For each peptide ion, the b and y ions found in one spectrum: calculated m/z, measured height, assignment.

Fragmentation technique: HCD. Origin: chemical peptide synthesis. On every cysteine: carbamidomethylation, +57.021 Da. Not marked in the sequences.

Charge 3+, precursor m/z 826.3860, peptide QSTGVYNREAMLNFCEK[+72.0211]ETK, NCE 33
147.113	38 y1
216.098	9 b2
317.146	7 b3
374.167	100 b4
473.235	11 b5
675.827	5 b12^2
750.342	9 b7
1081.006	28 y17^2
1131.530	12 y18^2
1350.647	11 b12
1464.690	11 b13

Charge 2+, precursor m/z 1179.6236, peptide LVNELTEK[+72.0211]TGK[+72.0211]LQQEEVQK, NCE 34
147.113	18 y1
327.203	39 b3
374.240	36 y3
456.245	56 b4
888.442	47 y7
1001.526	56 y8
1258.664	100 y10
1359.711	68 y11
1559.828	46 y12

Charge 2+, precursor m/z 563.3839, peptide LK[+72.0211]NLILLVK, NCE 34
147.113	41 y1
246.181	28 y2
314.207	38 b2
359.265	30 y3
428.250	36 b3
472.349	36 y4
506.842	7 y8^2
541.334	23 b4
585.433	26 y5
654.419	13 b5
698.517	25 y6
767.503	14 b6
812.560	100 y7
1012.677	34 y8

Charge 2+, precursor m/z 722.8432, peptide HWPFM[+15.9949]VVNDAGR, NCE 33
175.119	4 y1
232.140	2 y2
303.178	26 y3
324.146	100 b2
418.204	2 y4
439.213	1 y8^2
512.748	1 y9^2
532.247	7 y5
561.274	7 y10^2
568.267	1 b4
631.316	11 y6
654.314	7 y11^2
730.384	10 y7
877.420	6 y8
913.439	1 b7
1024.488	5 y9
1121.541	69 y10
1142.509	1 b9
1307.620	3 y11

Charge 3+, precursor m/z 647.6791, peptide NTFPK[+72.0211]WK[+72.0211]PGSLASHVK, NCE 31
147.113	25 y1
216.098	32 b2
246.181	12 y2
271.158	5 y5^2
363.166	7 b3
383.240	3 y3
423.711	2 b6^2
448.253	29 y9^2
460.219	3 b4
470.272	8 y4
541.309	14 y5
548.311	1 y10^2
654.393	5 y6
660.335	5 b5
700.864	3 b11^2
741.425	7 y7
789.936	16 y13^2
798.447	22 y8
848.428	3 b14^2
863.470	47 y14^2
895.500	100 y9
1046.531	3 b7
1095.616	9 y10
1281.695	6 y11
1481.811	4 y12

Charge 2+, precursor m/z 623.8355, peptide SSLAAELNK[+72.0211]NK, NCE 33
147.113	100 y1
175.071	13 b2
261.156	7 y2
288.155	30 b3
359.193	9 b4
461.272	12 y3
480.261	7 y8^2
575.315	18 y4
688.399	24 y5
817.441	40 y6
888.479	65 y7
959.516	56 y8
1072.600	8 y9

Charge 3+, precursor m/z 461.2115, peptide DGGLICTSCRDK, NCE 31
147.113	17 y1
173.056	43 b2
230.077	37 b3
343.161	14 b4
383.679	5 y6^2
418.241	3 y3
463.695	100 y7^2
520.237	75 y8^2
576.779	14 y9^2
578.271	7 y4
605.289	26 y10^2
616.276	1 b6
633.800	10 y11^2
665.304	17 y5
766.351	29 y6
926.382	32 y7
1039.466	6 y8

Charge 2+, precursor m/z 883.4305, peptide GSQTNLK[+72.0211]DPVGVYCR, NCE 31
145.061	5 b2
175.119	100 y1
273.119	6 b3
374.167	9 b4
597.281	3 y4
601.294	11 b6
654.303	5 y5
696.851	2 y11^2
753.371	5 y6
801.410	9 b7
916.437	1 b8
1013.490	1 b9
1112.558	1 b10
1165.567	1 y9
1268.648	2 b12
1431.711	1 b13

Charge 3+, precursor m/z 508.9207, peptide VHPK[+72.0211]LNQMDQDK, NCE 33
147.113	22 y1
237.135	98 b2
262.140	37 y2
267.655	23 b4^2
318.637	2 y5^2
324.197	3 b5^2
334.187	3 b3
381.219	15 b6^2
390.198	23 y3
445.248	8 b7^2
505.225	100 y4
534.303	64 b4
636.266	64 y5
644.814	5 y10^2
647.388	43 b5
761.430	18 b6
764.324	18 y6
878.367	11 y7
889.489	10 b7
991.451	5 y8

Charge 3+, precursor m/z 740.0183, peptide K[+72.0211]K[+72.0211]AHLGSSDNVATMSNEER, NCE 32
175.119	100 y1
201.123	3 b2^2
304.162	4 y2
390.224	3 b6^2
401.239	27 b2
433.204	15 y3
469.206	1 y8^2
472.277	6 b3
477.256	9 b8^2
534.770	24 b9^2
547.247	1 y4
591.791	41 b10^2
609.336	47 b4
633.275	28 y11^2
634.279	54 y5
641.325	27 b11^2
722.420	22 b5
765.320	26 y6
836.404	5 b15^2
866.367	34 y7
866.473	3 b7
909.408	10 y17^2
937.404	86 y8
1068.532	13 b9
1182.575	13 b10
1281.643	13 b11
1352.680	8 b12